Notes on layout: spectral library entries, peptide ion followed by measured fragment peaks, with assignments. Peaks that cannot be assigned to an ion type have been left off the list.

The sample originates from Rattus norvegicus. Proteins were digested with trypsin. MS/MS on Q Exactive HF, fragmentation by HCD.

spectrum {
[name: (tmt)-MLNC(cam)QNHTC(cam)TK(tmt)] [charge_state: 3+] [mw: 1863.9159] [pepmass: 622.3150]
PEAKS
101.071,8 [imm. Q]
110.072,85 [imm. H]
133.043,7 [imm. C(cam)]
230.171,76 [intact tag]
361.211,16 [b1]
376.276,49 [y1]
429.229,17 [y5-H2O²⁺]
438.234,25 [y5²⁺]
474.296,15 [b2]
477.324,39 [y2]
564.268,26 [b7²⁺]
588.341,30 [b3]
614.791,17 [b8²⁺]
616.310,66 [precursor-H2O³⁺]
616.641,100 [precursor-NH3³⁺]
637.356,92 [y3]
720.387,13 [y4-H2O]
738.403,96 [y4]
748.370,18 [b4]
875.463,16 [y5]
876.433,27 [b5]
989.511,12 [y6]
990.473,56 [b6]
}
Probability correct: 0.99

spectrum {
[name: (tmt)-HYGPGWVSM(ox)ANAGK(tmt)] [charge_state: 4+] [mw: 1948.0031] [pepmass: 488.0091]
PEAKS
110.072,99 [imm. H]
136.076,37 [imm. Y]
155.082,6 [GP internal]
158.093,8 [AN-CO internal]
159.092,25 [imm. W]
186.088,9 [AN internal]
230.171,61 [intact tag]
235.076,7 [SM(ox) internal]
294.162,11 [b3²⁺]
367.230,31 [b1]
371.198,20 [b5²⁺]
376.276,100 [y1]
433.298,90 [y2]
464.236,51 [b6²⁺]
504.335,57 [y3]
513.768,19 [b7²⁺]
530.301,10 [b2]
548.283,46 [b8-H2O²⁺]
557.295,10 [b8²⁺]
587.313,28 [b3]
601.352,17 [y4-NH3]
618.380,21 [y4]
630.809,7 [b9²⁺]
672.387,17 [y5-NH3]
741.392,18 [b5]
927.472,8 [b6]
}
Probability correct: 0.99